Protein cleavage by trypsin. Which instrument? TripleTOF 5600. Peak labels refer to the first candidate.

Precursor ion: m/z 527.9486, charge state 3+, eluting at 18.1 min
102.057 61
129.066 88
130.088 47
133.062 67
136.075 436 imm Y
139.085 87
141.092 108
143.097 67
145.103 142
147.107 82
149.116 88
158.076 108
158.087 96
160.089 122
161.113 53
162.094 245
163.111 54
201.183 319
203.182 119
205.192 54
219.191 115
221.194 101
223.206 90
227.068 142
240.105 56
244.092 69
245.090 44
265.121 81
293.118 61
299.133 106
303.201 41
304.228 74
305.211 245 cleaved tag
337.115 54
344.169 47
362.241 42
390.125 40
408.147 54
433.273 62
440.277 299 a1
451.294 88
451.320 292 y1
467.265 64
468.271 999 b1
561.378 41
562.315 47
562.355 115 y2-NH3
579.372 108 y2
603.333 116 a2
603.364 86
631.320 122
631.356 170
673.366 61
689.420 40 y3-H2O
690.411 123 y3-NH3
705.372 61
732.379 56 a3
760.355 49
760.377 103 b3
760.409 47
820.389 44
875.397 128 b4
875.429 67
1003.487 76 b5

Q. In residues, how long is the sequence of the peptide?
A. It has 7 residues.

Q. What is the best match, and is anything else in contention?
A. [iTRAQ8plex]-YYEDQQK[iTRAQ8plex]
Assignment confidence: 95%

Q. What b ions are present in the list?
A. b1, b3, b4 and b5.